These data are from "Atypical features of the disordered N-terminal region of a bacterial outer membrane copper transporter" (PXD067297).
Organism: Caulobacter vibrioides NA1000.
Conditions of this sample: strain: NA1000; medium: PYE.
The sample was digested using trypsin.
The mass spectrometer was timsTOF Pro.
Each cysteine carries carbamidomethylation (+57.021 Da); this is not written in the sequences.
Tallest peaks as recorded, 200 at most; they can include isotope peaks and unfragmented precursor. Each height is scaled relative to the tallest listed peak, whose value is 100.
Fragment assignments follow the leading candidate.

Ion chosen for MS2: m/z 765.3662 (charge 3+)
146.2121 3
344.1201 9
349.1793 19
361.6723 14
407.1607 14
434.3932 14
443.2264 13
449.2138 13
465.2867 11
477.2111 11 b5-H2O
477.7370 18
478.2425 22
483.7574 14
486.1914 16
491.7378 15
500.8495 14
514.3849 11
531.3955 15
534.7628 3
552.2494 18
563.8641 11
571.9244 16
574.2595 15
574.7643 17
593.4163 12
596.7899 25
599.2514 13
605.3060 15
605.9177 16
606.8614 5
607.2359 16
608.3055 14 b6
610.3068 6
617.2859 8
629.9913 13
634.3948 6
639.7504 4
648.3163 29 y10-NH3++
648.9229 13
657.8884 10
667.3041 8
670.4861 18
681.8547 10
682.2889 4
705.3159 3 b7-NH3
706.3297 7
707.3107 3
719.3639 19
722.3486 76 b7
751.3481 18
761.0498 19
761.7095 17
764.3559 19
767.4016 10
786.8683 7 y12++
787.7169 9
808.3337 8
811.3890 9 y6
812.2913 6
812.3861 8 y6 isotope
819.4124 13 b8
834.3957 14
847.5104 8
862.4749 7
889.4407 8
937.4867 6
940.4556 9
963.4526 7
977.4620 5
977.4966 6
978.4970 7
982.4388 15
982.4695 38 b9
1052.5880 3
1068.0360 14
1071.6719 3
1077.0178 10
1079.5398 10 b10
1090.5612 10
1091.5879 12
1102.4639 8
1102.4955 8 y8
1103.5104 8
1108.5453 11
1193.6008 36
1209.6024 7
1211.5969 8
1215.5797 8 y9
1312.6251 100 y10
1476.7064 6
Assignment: PGPQDLNPYPIYQDPYNFR
Conf.: 90%
Bond coverage: 7 of 18
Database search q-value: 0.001
Protein: TonB-dependent receptor (CCNA_00858, A0A0H3C6P3)
Protein's organism: Caulobacter vibrioides